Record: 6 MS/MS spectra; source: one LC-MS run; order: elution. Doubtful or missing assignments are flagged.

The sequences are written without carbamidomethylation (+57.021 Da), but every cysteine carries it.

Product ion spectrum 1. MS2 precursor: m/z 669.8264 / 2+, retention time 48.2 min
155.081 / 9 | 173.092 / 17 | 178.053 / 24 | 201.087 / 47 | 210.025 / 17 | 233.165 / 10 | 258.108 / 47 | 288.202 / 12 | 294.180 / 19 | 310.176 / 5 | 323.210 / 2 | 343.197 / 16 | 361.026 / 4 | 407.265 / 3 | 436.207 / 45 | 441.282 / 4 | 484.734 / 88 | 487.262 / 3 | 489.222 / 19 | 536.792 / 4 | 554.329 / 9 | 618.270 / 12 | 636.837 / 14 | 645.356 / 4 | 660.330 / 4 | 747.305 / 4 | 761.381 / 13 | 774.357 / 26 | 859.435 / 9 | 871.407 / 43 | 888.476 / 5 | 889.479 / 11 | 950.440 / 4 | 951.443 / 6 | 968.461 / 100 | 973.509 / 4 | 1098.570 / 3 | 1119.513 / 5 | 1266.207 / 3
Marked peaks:
155.081,int(PG)
173.092,a(2)
201.087,b(2)
258.108,b(3)
436.207,y(8)(2+)
484.734,y(9)(2+)
489.222,y(4)
618.270,y(5)
774.357,y(7)
871.407,y(8)
951.443,y(9)-17
968.461,y(9)
Peptide matches:
* AEGLPPGVEGCPR (prob. 0.99)
Mass error: -1.1 ppm
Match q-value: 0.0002

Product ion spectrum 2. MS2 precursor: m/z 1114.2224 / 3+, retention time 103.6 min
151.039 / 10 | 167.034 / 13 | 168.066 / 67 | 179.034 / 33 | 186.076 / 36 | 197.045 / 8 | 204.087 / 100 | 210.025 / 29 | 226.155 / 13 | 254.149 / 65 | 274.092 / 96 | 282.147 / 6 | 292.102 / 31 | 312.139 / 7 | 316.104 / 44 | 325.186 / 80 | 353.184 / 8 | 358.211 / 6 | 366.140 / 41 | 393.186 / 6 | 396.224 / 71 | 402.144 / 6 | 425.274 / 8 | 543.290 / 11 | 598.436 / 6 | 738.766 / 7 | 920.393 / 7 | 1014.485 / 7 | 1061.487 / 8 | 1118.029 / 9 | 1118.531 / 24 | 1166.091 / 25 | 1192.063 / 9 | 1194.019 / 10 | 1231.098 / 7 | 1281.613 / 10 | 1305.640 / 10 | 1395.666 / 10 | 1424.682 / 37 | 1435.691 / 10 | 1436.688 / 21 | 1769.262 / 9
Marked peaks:
226.155,a(2)
254.149,b(2)
325.186,b(3)
358.211,y(3)
396.224,b(4)
543.290,y(5)
1166.091,y(22)(2+)
1305.640,y(11)
1395.666,b(14)
1435.691,b(15)-17
Peptide matches:
* [Delta:H(2)C(2)]-VQAAVGPMTESLGQGQGQAAKDYIEELQGNPK (prob. 0.40)

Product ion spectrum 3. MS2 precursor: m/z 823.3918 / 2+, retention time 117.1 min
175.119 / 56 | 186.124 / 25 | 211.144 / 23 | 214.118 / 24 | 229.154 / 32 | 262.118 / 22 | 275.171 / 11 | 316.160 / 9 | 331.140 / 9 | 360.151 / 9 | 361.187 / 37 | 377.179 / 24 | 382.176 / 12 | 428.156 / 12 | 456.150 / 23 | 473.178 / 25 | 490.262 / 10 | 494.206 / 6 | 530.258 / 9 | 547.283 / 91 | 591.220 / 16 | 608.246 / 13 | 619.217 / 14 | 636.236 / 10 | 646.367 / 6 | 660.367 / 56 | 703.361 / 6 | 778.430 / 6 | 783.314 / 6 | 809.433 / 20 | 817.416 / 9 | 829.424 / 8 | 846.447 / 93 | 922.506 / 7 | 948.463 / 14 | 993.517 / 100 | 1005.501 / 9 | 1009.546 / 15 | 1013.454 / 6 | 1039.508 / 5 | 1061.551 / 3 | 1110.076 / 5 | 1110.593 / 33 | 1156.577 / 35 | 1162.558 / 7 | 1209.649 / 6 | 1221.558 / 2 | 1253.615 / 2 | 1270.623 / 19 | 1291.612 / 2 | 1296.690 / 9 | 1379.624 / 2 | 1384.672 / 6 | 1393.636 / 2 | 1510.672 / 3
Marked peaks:
175.119,y(1)
262.118,b(3)
360.151,y(3)-17
377.179,y(3)
473.178,b(5)-17
490.262,y(4)
530.258,y(5)-17
547.283,y(5)
636.236,b(6)-17
660.367,y(6)
783.314,b(7)-17
829.424,y(7)-17
846.447,y(7)
993.517,y(8)
1156.577,y(9)
1270.623,y(10)
1384.672,y(11)
Peptide matches:
* GGFNNYFWIGLSDR (prob. 0.99)
Mass error: +0.3 ppm
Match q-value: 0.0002

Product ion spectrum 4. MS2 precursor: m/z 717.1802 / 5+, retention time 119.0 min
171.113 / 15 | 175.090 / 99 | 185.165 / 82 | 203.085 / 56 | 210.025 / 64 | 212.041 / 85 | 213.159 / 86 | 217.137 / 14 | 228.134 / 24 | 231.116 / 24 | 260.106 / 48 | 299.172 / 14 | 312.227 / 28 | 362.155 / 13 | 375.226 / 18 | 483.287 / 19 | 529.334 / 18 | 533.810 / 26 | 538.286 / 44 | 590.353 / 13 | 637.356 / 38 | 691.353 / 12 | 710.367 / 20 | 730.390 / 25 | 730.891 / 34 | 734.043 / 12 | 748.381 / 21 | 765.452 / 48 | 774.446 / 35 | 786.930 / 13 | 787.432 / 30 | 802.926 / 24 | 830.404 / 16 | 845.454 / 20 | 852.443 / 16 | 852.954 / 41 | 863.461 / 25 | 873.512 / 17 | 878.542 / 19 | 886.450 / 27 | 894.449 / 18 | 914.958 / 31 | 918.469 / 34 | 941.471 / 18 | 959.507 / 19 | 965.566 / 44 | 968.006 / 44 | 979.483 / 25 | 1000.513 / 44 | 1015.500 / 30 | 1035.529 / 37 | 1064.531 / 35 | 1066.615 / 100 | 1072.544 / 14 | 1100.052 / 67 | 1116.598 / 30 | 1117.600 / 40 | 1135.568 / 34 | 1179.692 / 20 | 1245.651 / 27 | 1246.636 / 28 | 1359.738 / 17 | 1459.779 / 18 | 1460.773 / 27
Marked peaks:
175.090,a(2)
203.085,b(2)
228.134,int(GLG)
260.106,b(3)
299.172,int(AGLG)
375.226,y(3)
483.287,y(8)(2+)
533.810,y(9)(2+)
538.286,y(4)
590.353,y(10)(2+)
637.356,y(5)
765.452,y(6)
878.542,y(7)
965.566,y(8)
1066.615,y(9)
1179.692,y(10)
Peptide matches:
* MAGLGLYGHYVRPHVGTYLDEAITSIKVYLDK picked at isotope +2 (prob. 0.90)
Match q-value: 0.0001

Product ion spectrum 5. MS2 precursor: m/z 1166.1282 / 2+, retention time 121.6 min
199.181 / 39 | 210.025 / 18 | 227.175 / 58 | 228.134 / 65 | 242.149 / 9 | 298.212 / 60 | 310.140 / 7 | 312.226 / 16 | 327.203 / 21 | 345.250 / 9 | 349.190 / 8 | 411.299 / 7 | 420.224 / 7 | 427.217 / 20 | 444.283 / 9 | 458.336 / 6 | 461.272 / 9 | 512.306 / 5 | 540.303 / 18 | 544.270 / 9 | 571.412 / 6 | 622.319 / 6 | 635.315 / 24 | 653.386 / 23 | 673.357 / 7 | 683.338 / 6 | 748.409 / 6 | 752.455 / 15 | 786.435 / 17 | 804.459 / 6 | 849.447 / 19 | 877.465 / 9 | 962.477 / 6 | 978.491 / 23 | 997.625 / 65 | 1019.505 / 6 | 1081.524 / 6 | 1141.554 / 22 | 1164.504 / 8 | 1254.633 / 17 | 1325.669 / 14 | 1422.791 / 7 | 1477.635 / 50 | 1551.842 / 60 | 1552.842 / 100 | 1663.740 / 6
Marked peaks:
228.134,b(2)
327.203,b(3)
345.250,y(3)
458.336,y(4)
571.412,y(5)
997.625,y(9)
Peptide matches:
* LNVQTTWNM[Oxidation]EVPTEVLLVVK picked at isotope +2 (prob. 0.80)

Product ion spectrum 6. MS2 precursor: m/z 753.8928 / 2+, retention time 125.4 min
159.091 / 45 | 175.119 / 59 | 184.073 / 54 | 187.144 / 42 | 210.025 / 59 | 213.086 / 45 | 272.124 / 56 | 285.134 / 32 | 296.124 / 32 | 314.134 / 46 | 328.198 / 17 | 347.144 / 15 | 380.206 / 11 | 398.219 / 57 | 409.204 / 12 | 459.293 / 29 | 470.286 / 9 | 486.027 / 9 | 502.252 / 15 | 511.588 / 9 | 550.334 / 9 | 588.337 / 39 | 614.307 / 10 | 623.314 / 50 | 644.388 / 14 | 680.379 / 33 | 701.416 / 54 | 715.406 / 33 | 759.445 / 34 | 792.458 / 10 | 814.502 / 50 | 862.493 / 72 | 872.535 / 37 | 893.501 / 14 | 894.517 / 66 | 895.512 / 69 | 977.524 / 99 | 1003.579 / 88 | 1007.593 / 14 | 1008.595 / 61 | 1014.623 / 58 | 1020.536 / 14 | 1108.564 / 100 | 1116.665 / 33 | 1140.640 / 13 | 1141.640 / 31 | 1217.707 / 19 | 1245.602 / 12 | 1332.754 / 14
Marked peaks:
159.091,immonium W
175.119,y(1)
328.198,y(3)-17
380.206,b(3)-18
398.219,b(3)
614.307,y(10)-18(2+)
623.314,y(10)(2+)
644.388,y(5)
862.493,y(7)
977.524,y(8)
1108.564,y(9)
Peptide matches:
* LFHMDFAWILGR picked at isotope +1 (prob. 0.99)
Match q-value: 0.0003

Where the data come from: The sample comes from Salmo salar. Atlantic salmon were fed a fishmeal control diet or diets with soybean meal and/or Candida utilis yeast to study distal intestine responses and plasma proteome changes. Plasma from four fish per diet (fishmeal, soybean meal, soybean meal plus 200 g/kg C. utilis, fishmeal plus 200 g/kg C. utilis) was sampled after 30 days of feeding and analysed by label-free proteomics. Experimental condition: material: blood plasma. Enzyme used for proteolysis: trypsin. Instrument: Q Exactive.